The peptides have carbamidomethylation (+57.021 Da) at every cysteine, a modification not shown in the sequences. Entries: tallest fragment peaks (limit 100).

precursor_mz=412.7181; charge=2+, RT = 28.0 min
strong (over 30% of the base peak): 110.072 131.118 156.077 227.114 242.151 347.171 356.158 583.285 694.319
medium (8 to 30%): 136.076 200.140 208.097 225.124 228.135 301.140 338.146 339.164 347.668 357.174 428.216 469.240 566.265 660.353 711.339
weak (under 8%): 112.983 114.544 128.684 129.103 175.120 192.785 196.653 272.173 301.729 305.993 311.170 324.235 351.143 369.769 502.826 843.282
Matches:
1. LQNIEAH: 99%
Calculated monoisotopic mass: 823.4188 Da | Share of listed intensity explained: 75% | Bonds covered: 6 of 6 | Order not fixed by the main ion series: none
Peak annotations:
  110.072 imm H
  156.077 y1
  200.140 int. NI-CO
  225.124 b2-NH3
  227.114 y2
  228.135 int. NI
  242.151 b2
  338.146 y3-H2O
  339.164 b3-NH3
  347.171 y6-H2O++
  347.668 y6-NH3++
  356.158 y3
  428.216 int. NIEA
  469.240 y4
  566.265 y5-NH3
  583.285 y5
  694.319 y6-NH3
  711.339 y6

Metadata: The sample was prepared from Homo sapiens. Precursor fragmentation: HCD.